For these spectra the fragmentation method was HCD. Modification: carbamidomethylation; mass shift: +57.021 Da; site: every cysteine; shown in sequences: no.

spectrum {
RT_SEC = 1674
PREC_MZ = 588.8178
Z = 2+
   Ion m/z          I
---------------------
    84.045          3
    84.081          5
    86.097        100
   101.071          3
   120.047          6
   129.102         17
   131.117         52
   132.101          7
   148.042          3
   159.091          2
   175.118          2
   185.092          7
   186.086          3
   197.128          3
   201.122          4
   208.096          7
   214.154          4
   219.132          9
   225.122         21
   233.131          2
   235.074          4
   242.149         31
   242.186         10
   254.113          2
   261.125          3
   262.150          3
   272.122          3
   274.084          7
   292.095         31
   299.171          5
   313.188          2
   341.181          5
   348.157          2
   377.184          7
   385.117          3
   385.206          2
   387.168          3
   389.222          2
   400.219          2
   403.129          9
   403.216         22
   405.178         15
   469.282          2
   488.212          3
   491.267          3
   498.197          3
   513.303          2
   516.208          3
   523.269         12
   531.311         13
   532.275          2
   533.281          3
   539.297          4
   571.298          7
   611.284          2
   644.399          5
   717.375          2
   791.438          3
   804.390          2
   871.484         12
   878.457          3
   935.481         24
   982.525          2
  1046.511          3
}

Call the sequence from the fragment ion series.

With a charge of 2+, the precursor at m/z 588.8178 amounts to 1175.621 Da as a neutral molecule.

y ions read from the C-terminal end; the starting point is water plus a proton (19.018):
y1 132.101: +113.083 = L/I
y2 219.132: +87.031 = S
y4 403.216: +184.084 = a gap that may be P + S (this step gives no order)
y5 531.311: +128.095 = K
y6 644.399: +113.088 = L/I
y7 791.438: +147.039 = M(+15.99)
y8 878.457: +87.019 = S
y9 935.481: +57.024 = G
Remaining mass between the last y ion and MH+: 241.15 = a gap that may be L/I + Q (this step gives no order)

b ladder from the N-terminus, baseline proton = 1.007:
b2 242.149: +241.142 = a gap that may be L/I + Q (this step gives no order)
b3 299.171: +57.022 = G

Partial sequence: (241.142 Da)GSM[Oxidation]LK(184.084 Da)SL. Mass does not tell L from I, so L stands for either.

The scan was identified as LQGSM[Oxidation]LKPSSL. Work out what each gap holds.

LQ accounts for the 241.142 gap (calc. 241.143).
PS accounts for the 184.084 gap (calc. 184.085).
Its calculated mass is 1175.622 Da, and the precursor gives 1175.621.

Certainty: 0.99
Interpreted peaks: 84.045 is imm(Q-NH3) | 84.081 is imm(K-NH3) | 86.097 is imm(L/I) | 101.071 is imm(Q) | 132.101 is y1+ | 185.092 is int(PS) | 186.086 is int(QG) | 201.122 is y2-H2O+ | 214.154 is a2+ | 219.132 is y2+ | 225.122 is b2-NH3+ | 233.131 is int(M[Oxidation]L-CO) | 235.074 is int(SM[Oxidation]) | 242.149 is b2+ | 242.186 is int(LK) | 254.113 is int(PSS-H2O) | 261.125 is int(M[Oxidation]L) | 272.122 is int(PSS) | 274.084 is int(GSM[Oxidation]-H2O) | 292.095 is int(GSM[Oxidation]) | 299.171 is b3+ | 313.188 is int(KPS) | 348.157 is int(SM[Oxidation]L) | 385.206 is y4-H2O+ | 389.222 is int(M[Oxidation]LK) | 400.219 is int(KPSS) | 403.216 is y4+ | 405.178 is int(GSM[Oxidation]L) | 513.303 is y5-H2O+ | 516.208 is b5-NH3+ | 523.269 is b10++ | 531.311 is y5+ | 532.275 is y10++ | 644.399 is y6+ | 791.438 is y7+ | 871.484 is y9-CH4SO+ | 878.457 is y8+ | 935.481 is y9+ | 1046.511 is y10-NH3+